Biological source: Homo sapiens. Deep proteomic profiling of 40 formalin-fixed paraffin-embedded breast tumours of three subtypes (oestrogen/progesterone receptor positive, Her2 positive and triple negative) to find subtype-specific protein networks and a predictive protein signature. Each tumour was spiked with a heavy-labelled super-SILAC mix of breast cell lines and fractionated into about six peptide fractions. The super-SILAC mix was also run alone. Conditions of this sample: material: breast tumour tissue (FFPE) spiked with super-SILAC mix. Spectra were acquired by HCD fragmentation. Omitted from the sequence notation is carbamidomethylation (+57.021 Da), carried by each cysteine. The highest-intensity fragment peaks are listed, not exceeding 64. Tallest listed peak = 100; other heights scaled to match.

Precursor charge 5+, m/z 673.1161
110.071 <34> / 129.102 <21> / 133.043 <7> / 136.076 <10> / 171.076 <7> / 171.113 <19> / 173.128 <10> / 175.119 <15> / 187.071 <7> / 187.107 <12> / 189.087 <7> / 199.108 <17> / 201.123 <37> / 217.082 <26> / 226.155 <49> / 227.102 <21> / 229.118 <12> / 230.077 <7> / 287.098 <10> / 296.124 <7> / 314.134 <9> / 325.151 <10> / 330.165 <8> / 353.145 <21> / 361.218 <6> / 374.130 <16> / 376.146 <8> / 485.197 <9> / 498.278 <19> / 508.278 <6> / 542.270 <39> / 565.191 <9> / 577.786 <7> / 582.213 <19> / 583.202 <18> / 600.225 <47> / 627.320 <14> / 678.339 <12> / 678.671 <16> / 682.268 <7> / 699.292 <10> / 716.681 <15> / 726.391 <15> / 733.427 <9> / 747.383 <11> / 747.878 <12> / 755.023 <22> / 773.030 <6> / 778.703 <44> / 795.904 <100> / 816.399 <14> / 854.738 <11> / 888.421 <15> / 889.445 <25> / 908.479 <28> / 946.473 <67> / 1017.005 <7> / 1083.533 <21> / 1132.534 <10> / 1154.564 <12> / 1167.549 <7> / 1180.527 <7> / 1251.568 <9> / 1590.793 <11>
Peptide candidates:
* VGDKLPECEADDGCPKPPEIAHGYVEHSVR (0.99)
PTMs: only the fixed ones
Chemical formula: C143H221N41O49S2
Monoisotopic mass: 3360.5503 Da
Explained intensity: 67%
Protein's organism: Homo sapiens
Measured neutral mass: 3360.544 Da
Order taken from the database: V1-E9, G13-C14, P15-K16, P18-I20, S28-V29
Fragment assignments: y1 +R at 175.119, y3 +SV at 361.218, y4 +H at 498.278, y5 +E at 627.320, y6 +V at 726.391, y7 +Y at 889.445, y8 +G at 946.473, y9 +H at 1083.533, y9++ at 542.270, y10 +A at 1154.564, y10++ at 577.786, y13++ +PEI at 747.383, y14 +P at 1590.793, y14++ at 795.904, y16++ +PK at 908.479, y18++ +GC at 1017.005, y18+++ at 678.339, y19+++ +D at 716.681, y20+++ +D at 755.023, y21++ +A at 1167.549, y21+++ at 778.703, a2 at 129.102, AD internal at 187.071, SV internal at 187.107, PE-CO internal at 199.108, VE-CO internal at 201.123, PK internal at 226.155, PE internal at 227.102, VE internal at 229.118, PPEIA internal at 508.278, immonium H at 110.071, immonium C(cam) at 133.043, immonium Y at 136.076, y18+++ 13C at 678.671, y13++ 13C at 747.878